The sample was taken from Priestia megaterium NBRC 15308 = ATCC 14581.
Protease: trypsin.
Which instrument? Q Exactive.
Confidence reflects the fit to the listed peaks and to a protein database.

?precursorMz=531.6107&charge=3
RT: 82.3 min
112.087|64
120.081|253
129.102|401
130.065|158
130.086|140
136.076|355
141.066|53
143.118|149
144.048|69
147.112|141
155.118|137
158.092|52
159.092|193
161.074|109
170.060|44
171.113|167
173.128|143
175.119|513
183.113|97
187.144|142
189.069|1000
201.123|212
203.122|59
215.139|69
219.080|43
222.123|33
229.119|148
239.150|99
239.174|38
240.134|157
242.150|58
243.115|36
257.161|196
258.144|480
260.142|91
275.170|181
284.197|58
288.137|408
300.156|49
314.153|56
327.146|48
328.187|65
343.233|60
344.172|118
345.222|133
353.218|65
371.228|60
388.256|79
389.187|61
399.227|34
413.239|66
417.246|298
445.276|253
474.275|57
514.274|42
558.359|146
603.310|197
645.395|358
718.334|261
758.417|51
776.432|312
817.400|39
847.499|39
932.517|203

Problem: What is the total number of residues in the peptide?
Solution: It has 14 residues.

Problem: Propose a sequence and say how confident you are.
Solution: VEVALYTVDADLER
P(correct): 99%

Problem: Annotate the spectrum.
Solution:
112.087	imm R-NH3
136.076	imm Y
158.092	y1-NH3
175.119	y1
201.123	a2
229.119	b2
284.197	int VAL
300.156	int EVA
328.187	b3
371.228	a4
399.227	b4
413.239	int EVAL
417.246	y3
603.310	y5
718.334	y6
817.400	y7

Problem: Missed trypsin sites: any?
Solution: It has none.

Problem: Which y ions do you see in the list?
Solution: y1, y3, y5, y6 and y7.